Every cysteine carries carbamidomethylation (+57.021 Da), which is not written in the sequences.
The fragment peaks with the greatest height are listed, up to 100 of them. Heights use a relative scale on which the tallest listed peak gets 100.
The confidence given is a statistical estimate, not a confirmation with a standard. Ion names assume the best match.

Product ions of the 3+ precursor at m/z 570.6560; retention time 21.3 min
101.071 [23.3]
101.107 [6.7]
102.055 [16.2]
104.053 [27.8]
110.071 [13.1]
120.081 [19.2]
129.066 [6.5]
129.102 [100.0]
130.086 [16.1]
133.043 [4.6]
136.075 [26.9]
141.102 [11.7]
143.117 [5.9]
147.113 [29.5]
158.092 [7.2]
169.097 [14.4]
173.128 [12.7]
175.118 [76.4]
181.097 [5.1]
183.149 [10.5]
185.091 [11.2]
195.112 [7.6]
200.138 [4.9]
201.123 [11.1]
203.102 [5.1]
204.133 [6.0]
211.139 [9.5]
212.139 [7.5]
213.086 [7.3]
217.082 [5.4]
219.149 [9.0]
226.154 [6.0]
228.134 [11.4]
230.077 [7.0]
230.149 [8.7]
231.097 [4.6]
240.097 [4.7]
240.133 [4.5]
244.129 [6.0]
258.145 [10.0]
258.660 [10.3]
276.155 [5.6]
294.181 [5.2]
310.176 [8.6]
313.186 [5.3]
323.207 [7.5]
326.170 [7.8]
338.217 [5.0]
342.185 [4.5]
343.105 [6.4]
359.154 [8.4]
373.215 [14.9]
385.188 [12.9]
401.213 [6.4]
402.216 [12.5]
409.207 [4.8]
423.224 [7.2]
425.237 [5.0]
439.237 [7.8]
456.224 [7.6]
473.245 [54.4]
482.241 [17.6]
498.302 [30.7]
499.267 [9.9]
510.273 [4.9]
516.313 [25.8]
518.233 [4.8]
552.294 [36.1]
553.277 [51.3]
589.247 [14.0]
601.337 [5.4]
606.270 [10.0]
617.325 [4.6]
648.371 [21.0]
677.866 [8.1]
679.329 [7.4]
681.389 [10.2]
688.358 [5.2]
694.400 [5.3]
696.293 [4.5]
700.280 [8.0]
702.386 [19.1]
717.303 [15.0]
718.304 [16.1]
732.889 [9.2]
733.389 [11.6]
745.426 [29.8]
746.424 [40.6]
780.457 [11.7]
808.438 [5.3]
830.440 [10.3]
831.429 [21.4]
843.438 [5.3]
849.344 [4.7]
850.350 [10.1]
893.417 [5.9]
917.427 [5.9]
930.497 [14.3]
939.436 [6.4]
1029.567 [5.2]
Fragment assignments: y1 = 175.118; y4 = 473.245; y5 = 601.337; y6 = 702.386; y7 = 831.429; y8 = 930.497; y9 = 1029.567; y12 2+ = 677.866; b6 = 681.389; b7 = 780.457; y1-NH3 = 158.092; y13-H2O 2+ = 732.889; y13-NH3 2+ = 733.389; b3-H2O = 338.217; a1 = 101.107; int. KPS = 313.186; int. PDL = 326.170; int. PDLV = 425.237; imm. Q = 101.071; imm. E = 102.055
Top candidate: KVQPDLVVETKPSNR
Chance of being right: 99%
Modified residues: none | Theoretical neutral mass: 1708.9472 Da | Share of listed intensity explained: 24% | Backbone bonds with an ion: 8 of 14 | Protein match: Zinc finger RNA-binding protein-like (LOC116290562, A0A6P8HAJ9) | Measured neutral mass: 1708.946 Da
Apparently also in the isolation window: KDDTEQMNPPKFEK/3 at m/z 569.61, with y1 = 147.113; b2 = 244.129; y2 = 276.155; b3 = 359.154; y3 = 423.224; b5 = 589.247; y5 = 648.371; b6 = 717.303; y6 = 745.426

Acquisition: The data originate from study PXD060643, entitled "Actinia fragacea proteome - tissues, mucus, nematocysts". Sample organism: Actinia fragacea. Recorded for this sample: material: nematocysts; extract: SDT buffer protein extract, trypsin digest. The sample was digested using trypsin. MS/MS acquired on Q Exactive HF.